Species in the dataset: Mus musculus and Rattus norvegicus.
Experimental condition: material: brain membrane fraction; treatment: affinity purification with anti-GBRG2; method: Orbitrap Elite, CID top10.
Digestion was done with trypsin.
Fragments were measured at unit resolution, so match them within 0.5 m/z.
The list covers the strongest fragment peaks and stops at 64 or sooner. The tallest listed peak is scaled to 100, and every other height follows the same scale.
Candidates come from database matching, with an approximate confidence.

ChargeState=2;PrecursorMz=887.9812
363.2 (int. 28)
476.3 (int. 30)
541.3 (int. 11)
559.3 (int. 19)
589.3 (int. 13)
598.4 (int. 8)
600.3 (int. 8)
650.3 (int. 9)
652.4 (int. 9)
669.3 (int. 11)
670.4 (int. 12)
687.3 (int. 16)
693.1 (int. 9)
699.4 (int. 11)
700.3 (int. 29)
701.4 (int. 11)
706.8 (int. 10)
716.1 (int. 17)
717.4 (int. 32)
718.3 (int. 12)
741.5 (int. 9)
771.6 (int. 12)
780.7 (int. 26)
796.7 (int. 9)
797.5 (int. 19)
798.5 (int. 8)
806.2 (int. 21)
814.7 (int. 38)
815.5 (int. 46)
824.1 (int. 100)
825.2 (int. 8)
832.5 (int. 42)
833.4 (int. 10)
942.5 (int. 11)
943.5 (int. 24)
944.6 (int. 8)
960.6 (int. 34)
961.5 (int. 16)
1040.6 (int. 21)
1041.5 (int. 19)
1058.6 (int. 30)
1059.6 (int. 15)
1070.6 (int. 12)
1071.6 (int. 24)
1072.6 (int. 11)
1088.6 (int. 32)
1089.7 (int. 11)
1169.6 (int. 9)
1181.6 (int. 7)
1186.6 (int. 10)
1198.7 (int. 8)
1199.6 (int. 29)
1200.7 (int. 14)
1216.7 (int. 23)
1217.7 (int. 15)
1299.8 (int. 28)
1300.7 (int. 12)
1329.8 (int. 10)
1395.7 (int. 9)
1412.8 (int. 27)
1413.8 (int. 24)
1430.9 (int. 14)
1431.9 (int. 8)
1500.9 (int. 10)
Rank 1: KSETLQQKDQILSEK - 99%
Elemental formula: C75H131N21O28; Precursor error: +0.3 ppm; Intensity explained: 80%; Bond coverage: 12 of 14; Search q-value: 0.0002; Protein match: Microtubule-associated protein 1A (Map1a, Q9QYR6); Stretches of unproven order: S13-K15
Marked peaks: 363.2: y3+ +SEK | 476.3: y4+ +L | 589.3: y5+ +I | 717.4: y6+ +Q | 832.5: y7+ +D | 960.6: y8+ +K | 1088.6: y9+ +Q | 1216.7: y10+ +Q | 1329.8: y11+ +L | 1430.9: y12+ +T | 716.1: y12++ | 780.7: y13++ +E | 824.1: y14++ +S | 559.3: b5+ | 687.3: b6+ +Q | 815.5: b7+ +Q | 943.5: b8+ +K | 1058.6: b9+ +D | 1186.6: b10+ +Q | 1299.8: b11+ +I | 650.3: b11++ | 1412.8: b12+ +L | 699.4: y6-H2O+ | 1070.6: y9-H2O+ | 1071.6: y9-NH3+ | 1198.7: y10-H2O+ | 1199.6: y10-NH3+ | 541.3: b5-H2O+ | 669.3: b6-H2O+ | 670.4: b6-NH3+ | 797.5: b7-H2O+ | 1040.6: b9-H2O+ | 1169.6: b10-NH3+ | 1395.7: b12-NH3+ | 718.3: y6+ iso1 | 833.4: y7+ iso1 | 944.6: b8+ iso1 | 961.5: y8+ iso1 | 1059.6: b9+ iso1 | 1072.6: y9-NH3+ iso1 | 1089.7: y9+ iso1 | 1200.7: y10-NH3+ iso1 | 1217.7: y10+ iso1 | 1300.7: b11+ iso1 | 1413.8: b12+ iso1 | 1431.9: y12+ iso1